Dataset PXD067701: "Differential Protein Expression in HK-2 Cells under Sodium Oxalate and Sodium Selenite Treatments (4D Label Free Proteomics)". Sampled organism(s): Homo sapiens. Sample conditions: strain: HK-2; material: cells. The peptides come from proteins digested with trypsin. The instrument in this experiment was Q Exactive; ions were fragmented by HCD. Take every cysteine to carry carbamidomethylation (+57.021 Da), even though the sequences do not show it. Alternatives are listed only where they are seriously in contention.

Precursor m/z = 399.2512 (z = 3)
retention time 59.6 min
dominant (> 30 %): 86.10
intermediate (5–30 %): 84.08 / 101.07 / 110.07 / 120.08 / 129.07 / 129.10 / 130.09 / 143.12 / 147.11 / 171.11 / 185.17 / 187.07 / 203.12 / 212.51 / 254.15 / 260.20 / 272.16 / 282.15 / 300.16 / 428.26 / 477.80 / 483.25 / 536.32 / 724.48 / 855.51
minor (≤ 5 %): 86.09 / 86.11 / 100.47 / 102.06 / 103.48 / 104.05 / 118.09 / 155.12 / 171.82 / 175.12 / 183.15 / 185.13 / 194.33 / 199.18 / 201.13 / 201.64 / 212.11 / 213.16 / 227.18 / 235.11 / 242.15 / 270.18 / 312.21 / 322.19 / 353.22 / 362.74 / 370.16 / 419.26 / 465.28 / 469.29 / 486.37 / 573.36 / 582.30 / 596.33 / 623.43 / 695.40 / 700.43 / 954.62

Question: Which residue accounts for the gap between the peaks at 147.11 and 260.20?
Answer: The observed gap, 113.09, agrees with the residue mass of leucine or isoleucine (L/I), 113.08.

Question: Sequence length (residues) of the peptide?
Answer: 11 residues long.

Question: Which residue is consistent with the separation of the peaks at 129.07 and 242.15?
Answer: Difference 113.08, in line with leucine or isoleucine (L/I) (residue mass 113.08).

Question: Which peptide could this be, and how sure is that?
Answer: AGLVMTHLILK 0.99

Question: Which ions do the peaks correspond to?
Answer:
  147.11 y1
  260.20 y2
  486.37 y4
  623.43 y5
  724.48 y6
  362.74 y6(2+)
  855.51 y7
  428.26 y7(2+)
  477.80 y8(2+)
  129.07 b2
  242.15 b3
  129.10 y1-H2O
  130.09 y1-NH3
  419.26 y7-H2O(2+)
  469.29 y8-NH3(2+)
  101.07 a2
  143.12 GL-CO internal
  171.11 GL internal
  185.17 LV-CO internal
  199.18 LI-CO internal
  213.16 LV internal
  227.18 LI internal
  370.16 MTH internal
  84.08 imm K-NH3
  86.10 imm L/I
  104.05 imm M
  110.07 imm H

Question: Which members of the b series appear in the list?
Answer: b2 and b3.

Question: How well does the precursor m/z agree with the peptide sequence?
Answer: The expected m/z is 399.2459, making the error +13.3 ppm.